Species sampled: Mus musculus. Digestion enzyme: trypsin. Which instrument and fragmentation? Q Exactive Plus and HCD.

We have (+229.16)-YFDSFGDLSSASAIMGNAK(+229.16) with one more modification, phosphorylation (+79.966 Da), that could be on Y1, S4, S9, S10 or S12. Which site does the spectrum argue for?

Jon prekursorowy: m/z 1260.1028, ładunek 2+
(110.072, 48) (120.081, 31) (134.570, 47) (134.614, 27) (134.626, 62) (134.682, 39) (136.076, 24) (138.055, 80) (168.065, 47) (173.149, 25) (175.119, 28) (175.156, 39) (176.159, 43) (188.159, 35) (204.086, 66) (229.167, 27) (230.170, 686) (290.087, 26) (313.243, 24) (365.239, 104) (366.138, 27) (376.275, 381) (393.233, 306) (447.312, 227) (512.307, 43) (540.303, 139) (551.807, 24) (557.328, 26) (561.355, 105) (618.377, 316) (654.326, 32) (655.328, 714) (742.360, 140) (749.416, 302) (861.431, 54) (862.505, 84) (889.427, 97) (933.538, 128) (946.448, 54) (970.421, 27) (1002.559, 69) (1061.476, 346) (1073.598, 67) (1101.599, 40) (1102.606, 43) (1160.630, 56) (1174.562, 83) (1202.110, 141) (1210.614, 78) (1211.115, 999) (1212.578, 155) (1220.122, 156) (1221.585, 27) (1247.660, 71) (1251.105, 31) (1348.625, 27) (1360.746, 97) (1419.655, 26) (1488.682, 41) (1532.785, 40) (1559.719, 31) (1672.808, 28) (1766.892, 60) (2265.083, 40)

Agreement with b10 at 1348.625 and b11 at 1419.655 is found for S12 but not for S10. For b10 at 1348.625 and b11 at 1419.655, S12 gives a match and placement on S9 gives none. The observation of b4 at 742.360, b5 at 889.427 and b7 at 1061.476 is consistent with S12 and inconsistent with S4. The site is S12: (+229.16)-YFDSFGDLSSAS(+79.97)AIMGNAK(+229.16).

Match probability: 99%
Peak annotations: 376.275 y1; 447.312 y2; 561.355 y3; 618.377 y4; 749.416 y5; 862.505 y6; 933.538 y7; 393.233 b1; 540.303 b2; 655.328 b3; 742.360 b4; 889.427 b5; 946.448 b6; 1061.476 b7; 1174.562 b8; 1348.625 b10; 1419.655 b11; 1002.559 y8-H3PO4; 1073.598 y9-H3PO4; 1160.630 y10-H3PO4; 1247.660 y11-H3PO4; 1360.746 y12-H3PO4; 1532.785 y14-H3PO4; 1766.892 y16-H3PO4; 1488.682 b12-H3PO4; 1559.719 b13-H3PO4; 1672.808 b14-H3PO4; 365.239 a1; 512.307 a2; 861.431 a5; 1211.115 prec-H3PO4^2+; 1251.105 prec-H2O^2+; 120.081 immonium F; 136.076 immonium Y; 230.170 whole tag